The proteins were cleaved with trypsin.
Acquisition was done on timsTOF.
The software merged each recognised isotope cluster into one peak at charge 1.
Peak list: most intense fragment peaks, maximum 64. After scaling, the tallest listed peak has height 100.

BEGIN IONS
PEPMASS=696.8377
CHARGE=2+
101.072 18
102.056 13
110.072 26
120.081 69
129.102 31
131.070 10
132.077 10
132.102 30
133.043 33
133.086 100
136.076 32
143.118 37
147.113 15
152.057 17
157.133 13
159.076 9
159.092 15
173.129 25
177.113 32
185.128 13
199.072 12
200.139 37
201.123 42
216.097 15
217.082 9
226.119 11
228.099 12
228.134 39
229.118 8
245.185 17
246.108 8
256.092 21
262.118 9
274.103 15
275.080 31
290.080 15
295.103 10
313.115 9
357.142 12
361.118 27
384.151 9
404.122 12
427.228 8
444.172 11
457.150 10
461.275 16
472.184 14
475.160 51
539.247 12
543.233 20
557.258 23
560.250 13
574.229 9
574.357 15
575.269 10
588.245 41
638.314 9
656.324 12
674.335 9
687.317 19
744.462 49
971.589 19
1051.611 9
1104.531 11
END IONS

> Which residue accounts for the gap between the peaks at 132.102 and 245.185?
Here the gap is 113.083, a match for leucine or isoleucine (L/I) with its residue mass of 113.084.

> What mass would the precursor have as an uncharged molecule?
Multiplying (m/z − 1.00728) by 2 gives a neutral mass of 1391.661 Da.

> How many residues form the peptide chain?
Its length is 14 residues.

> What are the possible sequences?
GGC[Carbamidomethyl]EAIVDTGTSLL
How sure: very high, 99%

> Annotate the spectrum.
imm E = 102.056 | y1+ = 132.102 | imm C(cam) = 133.043 | y2+ = 245.185 | b3+ = 275.080 | b4+ = 404.122 | b5-H2O+ = 457.150 | b5+ = 475.160 | a6+ = 560.250 | b6+ = 588.245 | b7+ = 687.317